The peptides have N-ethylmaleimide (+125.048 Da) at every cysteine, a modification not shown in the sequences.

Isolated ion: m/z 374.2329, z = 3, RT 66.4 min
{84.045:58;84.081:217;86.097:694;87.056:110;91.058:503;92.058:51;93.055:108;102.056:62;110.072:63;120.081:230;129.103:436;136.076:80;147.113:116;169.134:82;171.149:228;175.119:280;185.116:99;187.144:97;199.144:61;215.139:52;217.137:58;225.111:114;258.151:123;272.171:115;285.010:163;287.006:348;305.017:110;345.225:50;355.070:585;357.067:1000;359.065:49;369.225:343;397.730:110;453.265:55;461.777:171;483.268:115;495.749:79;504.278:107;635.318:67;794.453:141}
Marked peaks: {"84.081": "immonium K-17", "86.097": "immonium L/I", "87.056": "immonium N", "171.149": "a2", "175.119": "y1", "185.116": "y3^2", "199.144": "b2", "272.171": "y2", "369.225": "y3", "397.730": "y7^2", "453.265": "y8-17^2", "461.777": "y8^2", "483.268": "y4", "794.453": "y7"}
Hits:
1) VVKPTLNPPR - confident
PTMs: none; Elemental formula: C51H89N15O13; Calculated mass: 1119.6764 Da; Share of listed intensity explained: 36%; Bonds covered: 6 of 9; Observed mass: 1119.677 Da

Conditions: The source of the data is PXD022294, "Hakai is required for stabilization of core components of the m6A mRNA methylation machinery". The origin of the sample is Drosophila melanogaster. Recorded for this sample: strain: S2R+; material: cells; genotype: control knockdown (lacZ dsRNA). Proteins were proteolysed with trypsin. Run on Q Exactive Plus, fragmented with HCD.